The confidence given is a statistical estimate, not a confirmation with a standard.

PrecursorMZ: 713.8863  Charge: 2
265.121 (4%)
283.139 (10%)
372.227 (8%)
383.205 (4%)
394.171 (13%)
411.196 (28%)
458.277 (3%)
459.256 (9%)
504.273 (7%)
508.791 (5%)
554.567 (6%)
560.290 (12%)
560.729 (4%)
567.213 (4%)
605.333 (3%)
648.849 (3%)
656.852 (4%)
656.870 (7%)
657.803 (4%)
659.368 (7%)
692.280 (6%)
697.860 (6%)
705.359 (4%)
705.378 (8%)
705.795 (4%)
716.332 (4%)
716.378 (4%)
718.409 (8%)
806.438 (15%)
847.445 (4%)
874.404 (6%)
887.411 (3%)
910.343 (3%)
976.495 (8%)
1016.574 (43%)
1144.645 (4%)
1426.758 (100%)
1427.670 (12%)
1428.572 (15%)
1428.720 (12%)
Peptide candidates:
  NPAQPIFVTSPAGK: high, 99%
Modified residues: none; Theoretical neutral mass: 1425.7616 Da; Precursor mass error: -2.5 ppm; Bond coverage: 7 of 13; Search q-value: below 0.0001; From protein: Chloride channel core (Amuc_2049, B2UP88); Stretches of unproven order: P2-A3, P5-I6, V8-T9, P11-K14
Peak identities: 283.139 -> b3, 372.227 -> y4, 383.205 -> a4, 394.171 -> b4-NH3, 411.196 -> b4, 459.256 -> y5, 508.791 -> y10^2, 656.870 -> y13^2, 659.368 -> y7, 705.378 -> precursor-NH3^2, 806.438 -> y8, 1016.574 -> y10, 1144.645 -> y11, 1426.758 -> precursor

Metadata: Material from Akkermansia muciniphila ATCC BAA-835 was analysed. Experimental condition: strain: ATCC BAA-835; treatment: monoculture; medium: BHI base medium; material: cell pellet; time: 24 h. Cleavage enzyme: trypsin. MS instrument: timsTOF Pro.